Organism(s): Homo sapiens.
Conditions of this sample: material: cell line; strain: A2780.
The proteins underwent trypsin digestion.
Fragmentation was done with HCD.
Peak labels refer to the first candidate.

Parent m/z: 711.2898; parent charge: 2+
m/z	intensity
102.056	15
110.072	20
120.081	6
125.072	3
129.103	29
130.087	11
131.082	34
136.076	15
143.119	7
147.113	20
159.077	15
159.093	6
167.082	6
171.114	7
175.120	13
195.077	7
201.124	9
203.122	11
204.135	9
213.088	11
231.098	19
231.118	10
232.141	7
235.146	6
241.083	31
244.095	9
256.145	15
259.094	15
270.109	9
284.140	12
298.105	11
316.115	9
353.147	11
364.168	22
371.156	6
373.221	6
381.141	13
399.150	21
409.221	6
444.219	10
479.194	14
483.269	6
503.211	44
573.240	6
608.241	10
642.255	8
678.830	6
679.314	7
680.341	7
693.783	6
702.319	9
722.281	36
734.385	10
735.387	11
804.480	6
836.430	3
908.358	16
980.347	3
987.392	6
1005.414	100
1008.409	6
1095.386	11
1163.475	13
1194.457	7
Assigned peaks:
- 147.11: y1 +K
- 204.14: y2 +G
- 364.17: y3 +C[+57.0215]
- 479.19: y4 +D
- 608.24: y5 +E
- 722.28: y6 +N
- 908.36: y7 +W
- 1005.41: y8 +P
- 503.21: y8^2+
- 1163.48: y10 +GT
- 259.09: b2 +EE
- 316.12: b3 +G
- 129.10: y1-18
- 130.09: y1-17
- 573.24: y10-18^2+
- 241.08: b2-18
- 298.11: b3-18
- 399.15: b4-18
- 102.06: a1
- 231.10: a2
- 131.08: internal GT-28
- 159.08: internal GT
- 244.10: internal NE
- 256.15: internal PW-28
- 284.14: internal PW
- 642.26: internal PWNED
- 159.09: immonium W
Assignment: EEGTPWNEDC[+57.0215]GK
Confidence: confident, 99%
Mods: carbamidomethylation on C10
Elemental formula: C58H84N16O24S
Theoretical neutral mass: 1420.5565 Da
Mass error: +6.0 ppm
Matched intensity: 64%
Cleavages seen: 10 of 11
Protein match: Nucleolar protein 8 (NOL8, Q76FK4)
Location: 1011-1022
Neutral mass: 1420.565 Da